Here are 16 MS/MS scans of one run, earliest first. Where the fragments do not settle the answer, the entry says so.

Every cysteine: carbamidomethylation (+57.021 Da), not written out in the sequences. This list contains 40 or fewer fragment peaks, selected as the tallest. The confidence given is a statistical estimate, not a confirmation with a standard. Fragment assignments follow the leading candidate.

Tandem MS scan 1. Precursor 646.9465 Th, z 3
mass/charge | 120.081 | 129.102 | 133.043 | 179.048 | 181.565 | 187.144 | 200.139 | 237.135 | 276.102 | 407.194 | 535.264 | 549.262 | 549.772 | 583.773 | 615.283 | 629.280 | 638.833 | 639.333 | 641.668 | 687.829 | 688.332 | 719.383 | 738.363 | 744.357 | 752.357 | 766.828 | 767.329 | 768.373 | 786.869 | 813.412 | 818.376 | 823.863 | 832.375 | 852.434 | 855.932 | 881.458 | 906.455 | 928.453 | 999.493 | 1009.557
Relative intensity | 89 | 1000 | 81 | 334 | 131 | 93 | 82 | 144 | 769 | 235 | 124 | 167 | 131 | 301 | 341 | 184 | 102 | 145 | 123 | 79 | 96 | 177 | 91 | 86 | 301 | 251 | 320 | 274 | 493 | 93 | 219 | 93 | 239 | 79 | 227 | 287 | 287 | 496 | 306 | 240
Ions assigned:
179.048  y1 +C
276.102  y2 +P
766.828  y11^2
407.194  b3 +KYD
687.829  b10^2
752.357  b11^2 +E
832.375  b12^2 +C
615.283  b9-17^2
823.863  b12-17^2
133.043  immonium C(cam)
688.332  b10^2 isotope
767.329  y11^2 isotope
Possible peptides:
1. KYDPRRDEWQECPC [fairly confident]
Modified residues: only the fixed ones
Theoretical neutral mass: 1937.8149 Da
Precursor mass error: +1.4 ppm
Explained intensity: 34%
Bond coverage: 5 of 13
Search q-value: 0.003
Organism: Homo sapiens

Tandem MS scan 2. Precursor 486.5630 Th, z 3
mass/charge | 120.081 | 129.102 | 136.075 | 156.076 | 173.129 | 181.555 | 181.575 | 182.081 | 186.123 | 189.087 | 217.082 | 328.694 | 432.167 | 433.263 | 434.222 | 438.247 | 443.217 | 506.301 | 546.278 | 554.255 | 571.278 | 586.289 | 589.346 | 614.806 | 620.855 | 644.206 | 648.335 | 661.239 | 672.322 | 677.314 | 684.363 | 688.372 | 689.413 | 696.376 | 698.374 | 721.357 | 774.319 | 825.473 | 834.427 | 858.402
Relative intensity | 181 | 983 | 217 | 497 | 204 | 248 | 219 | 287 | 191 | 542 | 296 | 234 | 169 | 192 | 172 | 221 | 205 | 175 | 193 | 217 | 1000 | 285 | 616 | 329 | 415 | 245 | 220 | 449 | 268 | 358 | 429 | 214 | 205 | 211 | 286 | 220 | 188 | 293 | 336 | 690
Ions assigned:
156.076  y1 +H
443.217  y3 +RM
571.278  y4 +Q
684.363  y5 +I
614.806  y9^2
672.322  y10^2 +D
661.239  b5
774.319  b6 +I
586.289  b9^2 +IQR
554.255  y4-17
644.206  b5-17
432.167  internal DCR
Possible peptides:
1. NDCRDIIQRMH [confident]
Modified residues: only the fixed ones
Theoretical neutral mass: 1456.6664 Da
Precursor mass error: +0.6 ppm
Explained intensity: 33%
Bond coverage: 8 of 10
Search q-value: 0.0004

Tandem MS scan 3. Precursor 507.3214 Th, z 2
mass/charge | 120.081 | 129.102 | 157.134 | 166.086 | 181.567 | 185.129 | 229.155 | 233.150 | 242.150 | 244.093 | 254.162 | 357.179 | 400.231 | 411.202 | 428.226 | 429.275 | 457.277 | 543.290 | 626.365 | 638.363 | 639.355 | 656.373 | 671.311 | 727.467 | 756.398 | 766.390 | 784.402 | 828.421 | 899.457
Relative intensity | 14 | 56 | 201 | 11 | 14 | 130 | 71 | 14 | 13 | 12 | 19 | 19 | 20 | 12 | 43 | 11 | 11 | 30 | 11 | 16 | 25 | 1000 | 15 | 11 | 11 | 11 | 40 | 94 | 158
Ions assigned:
233.150  y2 +TL
429.275  y4 +PV
727.467  y7 +GIK
457.277  b5
Possible peptides:
1. SAKGIKPVTL [leaning]

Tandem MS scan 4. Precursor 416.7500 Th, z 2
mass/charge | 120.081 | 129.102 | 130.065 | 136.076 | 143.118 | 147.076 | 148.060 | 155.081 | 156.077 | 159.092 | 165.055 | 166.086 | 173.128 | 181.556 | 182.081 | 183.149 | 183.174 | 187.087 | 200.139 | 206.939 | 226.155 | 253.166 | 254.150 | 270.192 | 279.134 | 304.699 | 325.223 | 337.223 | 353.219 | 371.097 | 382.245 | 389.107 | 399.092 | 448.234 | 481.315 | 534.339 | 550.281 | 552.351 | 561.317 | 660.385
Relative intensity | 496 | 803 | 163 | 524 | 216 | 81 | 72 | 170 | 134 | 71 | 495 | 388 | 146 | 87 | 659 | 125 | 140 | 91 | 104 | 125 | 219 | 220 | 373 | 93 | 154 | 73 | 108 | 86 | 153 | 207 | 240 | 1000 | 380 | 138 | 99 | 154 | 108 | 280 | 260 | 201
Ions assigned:
182.081  y1 +Y
552.351  b6
534.339  b6-18
143.118  a2
136.076  immonium Y
Possible peptides:
1. GLKPGVVY [tentative]
2. KVLGPGVY [doubtful]

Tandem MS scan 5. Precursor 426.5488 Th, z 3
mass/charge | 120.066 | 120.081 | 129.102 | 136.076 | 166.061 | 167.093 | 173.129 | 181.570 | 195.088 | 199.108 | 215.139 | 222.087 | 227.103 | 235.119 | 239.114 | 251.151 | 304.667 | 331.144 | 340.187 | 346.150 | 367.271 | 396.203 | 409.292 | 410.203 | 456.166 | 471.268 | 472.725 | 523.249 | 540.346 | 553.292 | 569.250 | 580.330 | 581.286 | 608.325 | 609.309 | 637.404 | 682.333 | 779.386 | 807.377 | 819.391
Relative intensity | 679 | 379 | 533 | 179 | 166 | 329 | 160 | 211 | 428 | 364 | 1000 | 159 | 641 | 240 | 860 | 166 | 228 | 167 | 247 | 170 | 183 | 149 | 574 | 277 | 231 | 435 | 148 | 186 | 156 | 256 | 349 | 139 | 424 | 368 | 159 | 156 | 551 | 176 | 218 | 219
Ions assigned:
120.066  y1 +T
239.114  b2 +TH
456.166  b4 +GC
569.250  b5 +I
682.333  b6 +L
819.391  b7 +H
410.203  b7^2
523.249  b9^2 +PE
215.139  y2-18
331.144  internal GCI
340.187  internal PEL
Possible peptides:
1. THGCILHPELT [confident]
Modified residues: only the fixed ones
Theoretical neutral mass: 1276.6234 Da
Precursor mass error: +0.9 ppm
Explained intensity: 38%
Bond coverage: 7 of 10
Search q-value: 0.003

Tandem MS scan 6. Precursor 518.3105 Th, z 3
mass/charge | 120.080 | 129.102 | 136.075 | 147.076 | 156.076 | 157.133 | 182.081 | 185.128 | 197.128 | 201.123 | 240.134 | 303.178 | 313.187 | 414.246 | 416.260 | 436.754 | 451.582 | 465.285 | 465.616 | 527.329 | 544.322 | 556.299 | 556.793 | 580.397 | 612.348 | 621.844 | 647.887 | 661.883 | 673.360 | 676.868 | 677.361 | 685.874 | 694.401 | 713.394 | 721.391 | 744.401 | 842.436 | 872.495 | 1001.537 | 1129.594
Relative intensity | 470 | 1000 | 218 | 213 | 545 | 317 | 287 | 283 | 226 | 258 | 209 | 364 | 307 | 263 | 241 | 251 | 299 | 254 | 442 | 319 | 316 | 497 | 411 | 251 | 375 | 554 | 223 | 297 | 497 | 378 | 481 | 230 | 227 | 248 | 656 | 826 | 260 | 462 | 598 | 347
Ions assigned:
414.246  b4
527.329  b5 +L
713.394  b7 +EG
842.436  b8 +E
612.348  b11^2 +PRK
661.883  b12^2 +V
Possible peptides:
1. RAVSLEGEPRKVVL [fairly confident]
Modified residues: none
Theoretical neutral mass: 1551.9097 Da
Precursor mass error: -0.0 ppm
Explained intensity: 12%
Bond coverage: 6 of 13
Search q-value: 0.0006
Organism: Homo sapiens

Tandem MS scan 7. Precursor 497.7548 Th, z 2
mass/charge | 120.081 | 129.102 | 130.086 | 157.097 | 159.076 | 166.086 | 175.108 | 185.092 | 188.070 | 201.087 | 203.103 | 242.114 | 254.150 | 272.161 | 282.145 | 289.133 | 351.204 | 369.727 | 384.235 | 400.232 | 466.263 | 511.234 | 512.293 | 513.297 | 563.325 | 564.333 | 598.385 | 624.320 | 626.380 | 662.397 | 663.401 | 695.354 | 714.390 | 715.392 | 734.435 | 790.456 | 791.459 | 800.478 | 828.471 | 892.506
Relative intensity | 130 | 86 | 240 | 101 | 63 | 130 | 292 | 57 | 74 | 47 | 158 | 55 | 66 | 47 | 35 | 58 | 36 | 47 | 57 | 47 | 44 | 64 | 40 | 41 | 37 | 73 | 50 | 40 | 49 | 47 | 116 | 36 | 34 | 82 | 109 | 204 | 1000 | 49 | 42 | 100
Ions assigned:
166.086  y1 +F
351.204  y3 +KG
511.234  y4 +C
624.320  y5 +I
695.354  y6 +A
201.087  b2 +EA
282.145  b3-18
466.263  b5-18
272.161  a3
120.081  immonium F
Possible peptides:
1. EAVAICKGF [fairly confident]
Modified residues: only the fixed ones
Theoretical neutral mass: 993.4954 Da
Precursor mass error: -0.3 ppm
Explained intensity: 15%
Bond coverage: 6 of 8
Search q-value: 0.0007
Organism: Homo sapiens

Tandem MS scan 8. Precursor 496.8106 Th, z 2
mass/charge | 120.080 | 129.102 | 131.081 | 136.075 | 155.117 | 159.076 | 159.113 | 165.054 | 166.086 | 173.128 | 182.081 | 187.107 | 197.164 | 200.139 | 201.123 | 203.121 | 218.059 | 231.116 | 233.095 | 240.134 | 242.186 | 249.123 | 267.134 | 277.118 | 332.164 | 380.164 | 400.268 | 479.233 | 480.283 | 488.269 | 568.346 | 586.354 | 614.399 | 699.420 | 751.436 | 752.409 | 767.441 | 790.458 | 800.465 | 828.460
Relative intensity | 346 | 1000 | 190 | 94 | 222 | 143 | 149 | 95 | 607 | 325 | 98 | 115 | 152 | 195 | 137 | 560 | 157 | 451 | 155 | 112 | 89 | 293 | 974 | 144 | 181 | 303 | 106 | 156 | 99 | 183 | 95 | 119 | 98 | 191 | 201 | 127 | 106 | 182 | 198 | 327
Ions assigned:
166.086  y1 +F
480.283  y4 +KSV
751.436  y7 +SIA
242.186  b2 +KI
120.080  immonium F
Possible peptides:
1. KISIAKSVF [tentative]

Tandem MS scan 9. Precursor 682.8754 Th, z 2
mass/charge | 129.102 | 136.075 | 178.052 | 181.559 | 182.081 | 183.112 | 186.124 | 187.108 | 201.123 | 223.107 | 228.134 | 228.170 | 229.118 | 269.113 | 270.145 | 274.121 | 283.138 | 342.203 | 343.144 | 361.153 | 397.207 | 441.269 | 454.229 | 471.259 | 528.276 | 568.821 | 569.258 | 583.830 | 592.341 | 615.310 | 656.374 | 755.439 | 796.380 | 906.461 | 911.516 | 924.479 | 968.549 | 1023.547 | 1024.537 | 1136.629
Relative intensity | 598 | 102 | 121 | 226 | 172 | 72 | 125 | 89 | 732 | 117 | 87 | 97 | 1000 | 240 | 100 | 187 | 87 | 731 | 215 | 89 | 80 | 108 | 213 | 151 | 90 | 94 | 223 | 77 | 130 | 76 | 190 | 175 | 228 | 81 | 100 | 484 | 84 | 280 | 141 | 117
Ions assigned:
182.081  y1 +Y
269.113  y2 +S
397.207  y3 +K
454.229  y4 +G
569.258  y5 +N(deam)
796.380  y7 +NL
924.479  y8 +K
1023.547  y9 +V
1136.629  y10 +L
568.821  y10^2
229.118  b2 +DL
342.203  b3 +L
441.269  b4 +V
911.516  b8
968.549  b9 +G
592.341  b11^2 +KS
906.461  y8-18
583.830  b11-17^2
201.123  a2
186.124  internal GK
228.134  internal NL
228.170  internal VK
471.259  internal KNLN(deam)
136.075  immonium Y
Possible peptides:
1. DLLVKNLN(deam)GKSY [confident]
Modified residues: deamidation on N8
Theoretical neutral mass: 1363.7347 Da
Precursor mass error: +1.1 ppm
Explained intensity: 69%
Bond coverage: 9 of 11
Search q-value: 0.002
Organism: Homo sapiens

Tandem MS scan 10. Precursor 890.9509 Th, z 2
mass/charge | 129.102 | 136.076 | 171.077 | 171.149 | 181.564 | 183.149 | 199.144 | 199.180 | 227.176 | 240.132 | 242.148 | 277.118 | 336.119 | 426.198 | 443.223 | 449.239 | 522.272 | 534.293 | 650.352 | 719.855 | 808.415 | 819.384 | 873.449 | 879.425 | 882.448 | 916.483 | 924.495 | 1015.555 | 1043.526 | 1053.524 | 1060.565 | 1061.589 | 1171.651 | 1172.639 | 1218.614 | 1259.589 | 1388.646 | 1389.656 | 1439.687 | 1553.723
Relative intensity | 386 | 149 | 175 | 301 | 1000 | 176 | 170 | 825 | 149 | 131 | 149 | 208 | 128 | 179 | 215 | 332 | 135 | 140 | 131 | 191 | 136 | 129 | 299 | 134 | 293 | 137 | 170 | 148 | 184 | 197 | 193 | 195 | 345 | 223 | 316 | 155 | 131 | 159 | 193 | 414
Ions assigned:
1218.614  y10
719.855  y12^2 +GY
1553.723  y13 +D
227.176  b2 +LI
1171.651  b10
650.352  b11^2 +Q
277.118  y2-18
819.384  y7-17
199.180  a2
336.119  internal DGY
443.223  internal KQGE
136.076  immonium Y
Possible peptides:
1. LIDGYPREVKQGEEF at M+1 [fairly confident]
Modified residues: none
Theoretical neutral mass: 1778.8839 Da
Explained intensity: 34%
Bond coverage: 5 of 14
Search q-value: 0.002
Organism: Homo sapiens

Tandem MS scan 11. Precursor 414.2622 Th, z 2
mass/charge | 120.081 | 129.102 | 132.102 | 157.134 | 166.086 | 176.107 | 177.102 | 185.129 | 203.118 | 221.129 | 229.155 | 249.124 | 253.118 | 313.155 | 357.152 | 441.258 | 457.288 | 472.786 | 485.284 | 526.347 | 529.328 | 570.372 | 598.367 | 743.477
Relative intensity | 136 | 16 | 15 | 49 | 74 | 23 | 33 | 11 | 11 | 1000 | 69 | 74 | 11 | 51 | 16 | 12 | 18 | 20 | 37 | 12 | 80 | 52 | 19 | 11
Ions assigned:
132.102  y1 +L
229.155  y2 +P
485.284  b4
598.367  b5 +I
457.288  a4
570.372  a5
Possible peptides:
1. RLNTIPL at M+1 [tentative]
2. RLSGALPL at M+1 [doubtful]
3. SGRALLPI at M+1 [doubtful]

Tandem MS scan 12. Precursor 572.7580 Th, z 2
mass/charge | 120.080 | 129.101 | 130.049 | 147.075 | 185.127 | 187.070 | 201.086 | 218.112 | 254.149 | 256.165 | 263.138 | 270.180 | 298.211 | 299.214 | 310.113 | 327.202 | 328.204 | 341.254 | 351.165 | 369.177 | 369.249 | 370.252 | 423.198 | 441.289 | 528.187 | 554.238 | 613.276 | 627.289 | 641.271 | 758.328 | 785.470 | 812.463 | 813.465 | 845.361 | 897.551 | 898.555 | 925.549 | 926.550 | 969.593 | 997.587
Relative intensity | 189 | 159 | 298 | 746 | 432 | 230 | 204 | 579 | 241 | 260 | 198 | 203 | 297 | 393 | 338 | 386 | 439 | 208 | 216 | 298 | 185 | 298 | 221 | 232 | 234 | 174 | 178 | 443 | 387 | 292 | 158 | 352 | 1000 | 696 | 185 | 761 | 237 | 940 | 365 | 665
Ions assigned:
627.289  y5
758.328  y6 +M
845.361  y7 +S
187.070  b2 +EG
369.177  b4-18
Possible peptides:
1. EGISMGDHLW [fairly confident]
Modified residues: none
Theoretical neutral mass: 1143.5019 Da
Precursor mass error: -0.4 ppm
Explained intensity: 14%
Bond coverage: 4 of 9
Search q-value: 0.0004
Organism: Homo sapiens

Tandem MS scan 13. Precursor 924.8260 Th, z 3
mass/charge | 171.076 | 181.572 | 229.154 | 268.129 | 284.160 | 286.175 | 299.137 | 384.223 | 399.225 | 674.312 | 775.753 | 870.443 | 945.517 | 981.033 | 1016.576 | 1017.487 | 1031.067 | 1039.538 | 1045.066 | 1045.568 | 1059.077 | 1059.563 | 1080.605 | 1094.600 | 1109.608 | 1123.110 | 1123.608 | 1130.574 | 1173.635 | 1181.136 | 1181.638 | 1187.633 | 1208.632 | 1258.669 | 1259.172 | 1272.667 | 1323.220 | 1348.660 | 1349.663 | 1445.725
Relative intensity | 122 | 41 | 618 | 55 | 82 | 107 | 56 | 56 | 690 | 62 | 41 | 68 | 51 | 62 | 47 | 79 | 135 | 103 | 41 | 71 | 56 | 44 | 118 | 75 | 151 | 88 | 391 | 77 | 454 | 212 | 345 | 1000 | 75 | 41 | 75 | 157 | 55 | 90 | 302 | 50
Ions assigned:
229.154  y2 +PL
286.175  y3 +G
399.225  y4 +P(ox)
1039.538  y12
1181.136  y25^2
299.137  b4
945.517  b20^2
981.033  b21^2 +A
1045.066  b23^2 +GA
1094.600  b24^2 +V
1123.110  b25^2 +G
1187.633  b26^2 +E
1272.667  b28^2 +P(ox)G
171.076  internal P(ox)G
268.129  internal P(ox)GP
284.160  internal P(ox)GI
1045.568  b23^2 isotope
1181.638  y25^2 isotope
Possible peptides:
1. GAP(ox)GILGLP(ox)GSRGERGLP(ox)GVAGAVGEP(ox)GPL [doubtful]

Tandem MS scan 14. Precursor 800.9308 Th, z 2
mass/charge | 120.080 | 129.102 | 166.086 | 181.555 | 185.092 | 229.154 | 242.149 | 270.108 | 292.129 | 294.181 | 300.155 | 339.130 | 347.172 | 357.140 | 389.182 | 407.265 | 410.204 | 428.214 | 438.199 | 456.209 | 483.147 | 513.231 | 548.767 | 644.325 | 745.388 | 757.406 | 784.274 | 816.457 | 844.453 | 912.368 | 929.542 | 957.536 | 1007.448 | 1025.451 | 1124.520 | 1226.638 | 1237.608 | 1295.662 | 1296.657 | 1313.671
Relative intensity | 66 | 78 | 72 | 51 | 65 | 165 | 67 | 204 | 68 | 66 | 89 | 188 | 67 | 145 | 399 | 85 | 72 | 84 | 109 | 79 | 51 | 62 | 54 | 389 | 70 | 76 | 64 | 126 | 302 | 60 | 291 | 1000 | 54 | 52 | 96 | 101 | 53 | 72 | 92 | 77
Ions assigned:
644.325  y7
757.406  y8 +L
745.388  b7
844.453  b8 +V
957.536  b9 +L
1226.638  b12 +PGD
1313.671  b13 +S
1295.662  b13-18
816.457  a8
929.542  a9
270.108  internal PGD
357.140  internal PGDS
456.209  internal PGDSV
513.231  internal PGDSVG
1296.657  b13-18 isotope
Possible peptides:
1. RVDLSSSVLPGDSVGL [fairly confident]
Modified residues: none
Theoretical neutral mass: 1599.8468 Da
Precursor mass error: +0.2 ppm
Explained intensity: 58%
Bond coverage: 5 of 15
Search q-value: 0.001
Organism: Homo sapiens

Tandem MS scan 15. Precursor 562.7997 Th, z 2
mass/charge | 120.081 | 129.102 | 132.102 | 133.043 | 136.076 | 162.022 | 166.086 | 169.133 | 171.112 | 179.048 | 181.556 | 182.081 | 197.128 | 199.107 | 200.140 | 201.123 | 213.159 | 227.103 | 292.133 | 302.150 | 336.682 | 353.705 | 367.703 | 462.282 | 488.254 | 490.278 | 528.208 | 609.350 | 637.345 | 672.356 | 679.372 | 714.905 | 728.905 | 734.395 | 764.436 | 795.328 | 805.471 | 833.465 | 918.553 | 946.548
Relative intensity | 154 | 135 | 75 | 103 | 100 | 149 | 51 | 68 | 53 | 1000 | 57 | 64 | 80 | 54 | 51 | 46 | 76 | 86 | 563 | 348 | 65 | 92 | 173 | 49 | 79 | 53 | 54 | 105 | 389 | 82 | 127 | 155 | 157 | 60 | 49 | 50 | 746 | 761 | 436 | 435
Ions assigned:
179.048  y1 +C
292.133  y2 +L
488.254  y4 +PV
490.278  b4
637.345  b5 +F
734.395  b6 +P
367.703  b6^2
833.465  b7 +V
946.548  b8 +L
462.282  a4
609.350  a5
805.471  a7
918.553  a8
169.133  internal PV-28
171.112  internal GI
197.128  internal PV
213.159  internal VL
120.081  immonium F
133.043  immonium C(cam)
136.076  immonium Y
Possible peptides:
1. YRGIFPVLC [confident]
Modified residues: only the fixed ones
Theoretical neutral mass: 1123.5848 Da
Precursor mass error: +0.0 ppm
Explained intensity: 74%
Bond coverage: 5 of 8
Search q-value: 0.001
Organism: Homo sapiens

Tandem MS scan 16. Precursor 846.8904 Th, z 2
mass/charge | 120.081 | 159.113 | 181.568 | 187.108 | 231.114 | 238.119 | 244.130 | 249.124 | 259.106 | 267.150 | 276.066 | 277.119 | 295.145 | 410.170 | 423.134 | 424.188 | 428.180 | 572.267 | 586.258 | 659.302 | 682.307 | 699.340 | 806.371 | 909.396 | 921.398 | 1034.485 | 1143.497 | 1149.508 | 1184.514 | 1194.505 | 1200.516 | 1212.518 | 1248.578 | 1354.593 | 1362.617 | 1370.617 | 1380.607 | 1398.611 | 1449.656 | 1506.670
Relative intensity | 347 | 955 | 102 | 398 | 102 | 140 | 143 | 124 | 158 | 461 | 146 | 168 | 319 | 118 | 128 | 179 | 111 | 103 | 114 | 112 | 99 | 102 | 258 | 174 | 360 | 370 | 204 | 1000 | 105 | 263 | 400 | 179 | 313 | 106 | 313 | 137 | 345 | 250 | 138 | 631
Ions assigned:
921.398  y8
1034.485  y9 +I
1149.508  y10 +D
1248.578  y11 +V
1362.617  y12 +N
1449.656  y13 +S
1506.670  y14 +G
187.108  b2 +SV
244.130  b3 +G
659.302  b7
909.396  b9 +ID(na)
1143.497  b11 +FS
1200.516  b12 +G
1398.611  b14 +PT
428.180  b5-17
1380.607  b14-18
159.113  a2
1370.617  a14
259.106  internal GSN
120.081  immonium F
Possible peptides:
1. SVGSNVDIDFSGPTIY with a sodium ion in place of a proton (+21.982 Da); the site is not settled [fairly confident]
Organism: Homo sapiens

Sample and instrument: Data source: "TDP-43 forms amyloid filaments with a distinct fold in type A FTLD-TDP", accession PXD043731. Sample organism: Homo sapiens. For digestion, chymotrypsin was used. Instrument: Orbitrap Eclipse (fragmentation by HCD).